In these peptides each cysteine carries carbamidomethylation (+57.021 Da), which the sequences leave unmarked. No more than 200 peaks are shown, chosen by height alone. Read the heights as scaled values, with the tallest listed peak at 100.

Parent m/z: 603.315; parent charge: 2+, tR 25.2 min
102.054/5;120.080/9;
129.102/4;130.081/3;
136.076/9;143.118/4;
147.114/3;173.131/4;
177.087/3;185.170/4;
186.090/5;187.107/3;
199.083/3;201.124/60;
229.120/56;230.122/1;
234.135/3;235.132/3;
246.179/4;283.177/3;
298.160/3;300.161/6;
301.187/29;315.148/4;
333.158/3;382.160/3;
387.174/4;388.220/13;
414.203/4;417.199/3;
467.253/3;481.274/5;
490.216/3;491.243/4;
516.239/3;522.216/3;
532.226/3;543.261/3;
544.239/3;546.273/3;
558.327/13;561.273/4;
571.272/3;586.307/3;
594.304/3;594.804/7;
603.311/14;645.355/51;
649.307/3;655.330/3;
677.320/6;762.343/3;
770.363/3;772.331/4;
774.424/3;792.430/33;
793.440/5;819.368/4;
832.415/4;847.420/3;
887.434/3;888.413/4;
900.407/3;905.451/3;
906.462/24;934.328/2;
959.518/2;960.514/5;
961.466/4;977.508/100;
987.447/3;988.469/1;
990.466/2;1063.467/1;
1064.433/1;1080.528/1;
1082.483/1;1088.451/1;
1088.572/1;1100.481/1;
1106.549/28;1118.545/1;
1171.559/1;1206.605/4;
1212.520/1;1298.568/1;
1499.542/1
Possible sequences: {"VEANFSGLSPGK": "99%"}
Modified residues: none | Monoisotopic mass: 1204.6088 Da | Explained intensity: 74% | Bonds covered: 9 of 11 | Source protein: Superoxide dismutase copper chaperone (E5676_scaffold443G001090, A0A5D3D799) | Protein's organism: Cucumis melo | Measured neutral mass: 1204.615 Da | Residues whose order the peaks leave open: G7-L8, P10-G11
Peak assignments: {"147.114": "y(1)", "301.187": "y(3)", "388.220": "y(4)", "558.327": "y(6)", "645.355": "y(7)", "792.430": "y(8)", "906.462": "y(9)", "977.508": "y(10)", "1106.549": "y(11)", "229.120": "b(2)", "300.161": "b(3)", "414.203": "b(4)", "561.273": "b(5)", "905.451": "b(9)", "129.102": "y(1)-H2O", "187.107": "y(2)-NH3", "283.177": "y(3)-H2O", "774.424": "y(8)-H2O", "959.518": "y(10)-H2O", "543.261": "b(5)-H2O", "544.239": "b(5)-NH3", "887.434": "b(9)-H2O", "888.413": "b(9)-NH3", "201.124": "a(2)", "594.304": "precursor-H2O^2", "594.804": "precursor-NH3^2", "603.311": "precursor^2", "186.090": "internal AN", "333.158": "internal ANF", "120.080": "imm F", "230.122": "b(2) iso1"}

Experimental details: Sample source (organism): Cucumis melo var. momordica. The study characterises the proteome of extracellular vesicles isolated from melon phloem sap and asks how it changes in response to aphid infestation. Vesicle samples from aphid-infested and non-infested plants were analysed; each run holds two pooled samples, with two runs per condition. The sample: material: phloem sap extracellular vesicles. Digested with trypsin. Spectra were acquired on TripleTOF 5600.